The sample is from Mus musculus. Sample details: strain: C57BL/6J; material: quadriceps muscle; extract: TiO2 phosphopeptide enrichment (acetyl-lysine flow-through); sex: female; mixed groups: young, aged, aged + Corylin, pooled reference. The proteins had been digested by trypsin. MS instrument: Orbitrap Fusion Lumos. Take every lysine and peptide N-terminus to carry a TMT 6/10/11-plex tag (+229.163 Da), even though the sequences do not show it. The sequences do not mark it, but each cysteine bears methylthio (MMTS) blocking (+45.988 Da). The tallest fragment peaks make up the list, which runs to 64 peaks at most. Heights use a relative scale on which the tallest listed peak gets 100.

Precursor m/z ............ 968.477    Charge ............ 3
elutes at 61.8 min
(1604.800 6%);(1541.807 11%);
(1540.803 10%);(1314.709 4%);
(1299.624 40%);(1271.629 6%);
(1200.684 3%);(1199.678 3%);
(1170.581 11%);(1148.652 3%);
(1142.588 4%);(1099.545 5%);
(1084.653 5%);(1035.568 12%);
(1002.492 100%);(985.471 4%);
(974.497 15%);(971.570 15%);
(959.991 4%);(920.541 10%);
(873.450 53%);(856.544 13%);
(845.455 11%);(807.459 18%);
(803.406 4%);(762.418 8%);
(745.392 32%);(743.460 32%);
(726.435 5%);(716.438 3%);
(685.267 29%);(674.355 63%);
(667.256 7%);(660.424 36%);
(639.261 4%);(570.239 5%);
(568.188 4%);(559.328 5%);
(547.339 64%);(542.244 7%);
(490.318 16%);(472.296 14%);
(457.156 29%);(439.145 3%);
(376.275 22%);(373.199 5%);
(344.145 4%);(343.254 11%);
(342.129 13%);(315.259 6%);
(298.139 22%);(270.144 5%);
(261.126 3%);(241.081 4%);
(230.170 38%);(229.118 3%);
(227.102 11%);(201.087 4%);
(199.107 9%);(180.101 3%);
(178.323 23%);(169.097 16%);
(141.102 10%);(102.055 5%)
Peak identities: 376.275: y1, 490.318: y2, 547.339: y3, 660.424: y4, 807.459: y5, 920.541: y6, 1035.568: y7, 1148.652: y8, 1604.800: y12, 343.254: b1, 472.296: b2, 559.328: b3, 674.355: b4, 745.392: b5, 873.450: b6, 1002.492: b7, 1099.545: b8, 1170.581: b9, 1299.624: b10, 743.460: y5-CH4SO, 856.544: y6-CH4SO, 971.570: y7-CH4SO, 1084.653: y8-CH4SO, 1199.678: y9-CH4SO, 1314.709: y10-CH4SO, 1540.803: y12-CH4SO, 985.471: b7-NH3, 315.259: a1, 845.455: a6, 974.497: a7, 1142.588: a9, 1271.629: a10, 141.102: internal PA-CO, 169.097: internal PA, 199.107: internal EP-CO, 201.087: internal AE, 227.102: internal EP, 229.118: internal DL, 261.126: internal IM[Oxidation], 298.139: internal EPA, 342.129: internal PED, 344.145: internal DDL, 457.156: internal PEDD, 570.239: internal PEDDL, 639.261: internal PAEPED, 685.267: internal PEDDLD, 102.055: imm E, 230.170: intact tag, 1200.684: y9-CH4SO isotope, 1541.807: y12-CH4SO isotope
Top hit: IESDAQEPAEPEDDLDIM[Oxidation]LGNK
Match confidence: 99%
Elemental formula: C117[13C]8H201N27[15N]2O47S
Matched intensity: 91%
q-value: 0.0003
Protein: Eukaryotic translation initiation factor 2 subunit 2 (Eif2s2, Q99L45)
Position in protein: 103-124